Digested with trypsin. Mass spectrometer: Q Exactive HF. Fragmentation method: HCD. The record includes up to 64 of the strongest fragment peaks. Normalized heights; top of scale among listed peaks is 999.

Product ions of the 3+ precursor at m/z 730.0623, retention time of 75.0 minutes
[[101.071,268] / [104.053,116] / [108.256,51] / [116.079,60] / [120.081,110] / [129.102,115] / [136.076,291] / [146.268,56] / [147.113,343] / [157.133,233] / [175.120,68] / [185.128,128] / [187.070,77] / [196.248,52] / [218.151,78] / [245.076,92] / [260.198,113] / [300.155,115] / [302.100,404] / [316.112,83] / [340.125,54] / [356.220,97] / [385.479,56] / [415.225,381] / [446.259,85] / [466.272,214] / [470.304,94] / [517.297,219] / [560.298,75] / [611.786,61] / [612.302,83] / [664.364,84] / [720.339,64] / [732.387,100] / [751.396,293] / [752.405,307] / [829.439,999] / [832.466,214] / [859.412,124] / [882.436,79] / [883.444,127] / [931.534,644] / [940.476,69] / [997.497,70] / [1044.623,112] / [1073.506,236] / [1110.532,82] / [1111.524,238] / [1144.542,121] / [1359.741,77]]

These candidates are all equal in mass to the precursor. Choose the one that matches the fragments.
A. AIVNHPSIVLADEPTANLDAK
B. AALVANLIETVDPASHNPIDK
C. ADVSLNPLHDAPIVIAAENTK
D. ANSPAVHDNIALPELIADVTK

A

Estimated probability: 90%
Fragment annotation: 129.102 = y1-H2O; 147.113 = y1; 157.133 = a2; 185.128 = b2; 187.070 = int AD; 218.151 = y2; 245.076 = int DE; 300.155 = int LAD; 316.112 = int ADE; 415.225 = y8++; 446.259 = y4; 466.272 = b9++; 560.298 = y5; 612.302 = int PTANLD; 732.387 = y7; 829.439 = y8; 832.466 = b8; 931.534 = b9; 940.476 = y9-H2O; 1044.623 = b10; 1073.506 = y10; 1144.542 = y11
Likely co-fragmented peptide: MSQNNMSFADALK, charge 2, m/z 728.83; its peaks: 260.198 = y2; 517.297 = y5; 664.364 = y6; 751.396 = y7; 882.436 = y8